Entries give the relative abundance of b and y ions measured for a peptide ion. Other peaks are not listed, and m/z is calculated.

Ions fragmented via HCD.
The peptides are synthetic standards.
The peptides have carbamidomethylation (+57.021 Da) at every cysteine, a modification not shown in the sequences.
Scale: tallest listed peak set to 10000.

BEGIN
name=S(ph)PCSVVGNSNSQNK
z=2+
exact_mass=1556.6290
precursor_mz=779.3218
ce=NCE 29
m=147.113 h=400 = y1+, m=261.156 h=1100 = y2+, m=265.058 h=300 = b2+, m=389.214 h=400 = y3+, m=425.089 h=2100 = b3+,
m=476.246 h=900 = y4+, m=512.121 h=600 = b4+, m=590.289 h=800 = y5+, m=611.190 h=500 = b5+, m=647.296 h=400 = y12++,
m=677.321 h=1500 = y6+, m=695.823 h=1500 = y13++, m=710.258 h=400 = b6+, m=791.364 h=1400 = y7+, m=848.386 h=10000 = y8+,
m=947.454 h=9199 = y9+, m=1046.522 h=2200 = y10+, m=1133.555 h=7500 = y11+, m=1293.585 h=700 = y12+
END

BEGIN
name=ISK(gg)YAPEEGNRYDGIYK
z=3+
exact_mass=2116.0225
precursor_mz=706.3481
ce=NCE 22
m=147.113 h=500 = y1+, m=201.123 h=500 = b2+, m=310.176 h=500 = y2+, m=443.261 h=1400 = b3+, m=480.282 h=600 = y4+,
m=543.272 h=200 = y9++, m=606.325 h=800 = b4+, m=607.794 h=700 = y10++, m=672.315 h=500 = y11++, m=677.362 h=900 = b5+,
m=720.841 h=3999 = y12++, m=756.360 h=4900 = y13++, m=819.381 h=500 = b13++, m=837.892 h=10000 = y14++, m=904.434 h=600 = b15++,
m=958.961 h=2200 = y15++, m=1002.477 h=2800 = y16++
END

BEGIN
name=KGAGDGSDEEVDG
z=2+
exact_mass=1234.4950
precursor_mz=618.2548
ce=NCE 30
m=191.066 h=4800 = y2+, m=257.161 h=100 = b3+, m=290.135 h=800 = y3+, m=409.170 h=600 = b9++, m=429.209 h=500 = b5+,
m=473.691 h=900 = b10++, m=486.231 h=200 = b6+, m=523.225 h=200 = b11++, m=573.263 h=500 = b7+, m=688.290 h=1400 = b8+,
m=817.332 h=2800 = b9+, m=946.375 h=10000 = b10+, m=1045.443 h=3301 = b11+
END